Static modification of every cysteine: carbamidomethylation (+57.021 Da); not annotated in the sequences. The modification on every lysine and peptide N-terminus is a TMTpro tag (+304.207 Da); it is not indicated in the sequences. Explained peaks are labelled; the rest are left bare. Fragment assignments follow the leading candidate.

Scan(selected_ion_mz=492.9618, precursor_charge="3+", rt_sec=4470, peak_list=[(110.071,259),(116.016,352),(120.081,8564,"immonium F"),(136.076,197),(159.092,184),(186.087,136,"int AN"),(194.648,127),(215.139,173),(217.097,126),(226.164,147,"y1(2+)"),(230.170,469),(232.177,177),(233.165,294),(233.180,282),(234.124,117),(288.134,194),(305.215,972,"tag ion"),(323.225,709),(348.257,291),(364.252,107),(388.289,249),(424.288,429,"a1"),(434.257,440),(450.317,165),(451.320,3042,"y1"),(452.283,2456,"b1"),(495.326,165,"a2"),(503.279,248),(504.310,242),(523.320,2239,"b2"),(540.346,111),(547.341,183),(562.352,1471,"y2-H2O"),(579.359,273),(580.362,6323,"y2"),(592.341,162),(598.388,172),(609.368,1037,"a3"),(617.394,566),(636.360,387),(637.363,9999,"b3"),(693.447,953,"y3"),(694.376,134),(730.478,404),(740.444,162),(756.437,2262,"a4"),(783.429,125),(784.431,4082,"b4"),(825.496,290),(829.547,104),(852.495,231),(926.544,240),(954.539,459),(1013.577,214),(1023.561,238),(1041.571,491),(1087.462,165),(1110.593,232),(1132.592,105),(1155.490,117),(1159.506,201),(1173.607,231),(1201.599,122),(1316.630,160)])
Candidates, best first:
- FANFIEK (0.99)
Elemental formula: C58[13C]14H111N11[15N]4O17 | Monoisotopic mass: 1475.8633 Da | Explained intensity: 79% | Cleavages seen: 6 of 6 | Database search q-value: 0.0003 | Measured neutral mass: 1475.864 Da | Order taken from the database: none

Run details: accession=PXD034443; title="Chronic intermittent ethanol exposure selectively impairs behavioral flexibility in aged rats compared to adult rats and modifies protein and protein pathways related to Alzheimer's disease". Organism: Rattus norvegicus. The sample: material: hippocampus; time: aged (70 weeks old at start); tmt mix: ethanol gavage and water gavage rats; fraction: 15. Digestion of the proteins employed trypsin. Which instrument? Q Exactive HF.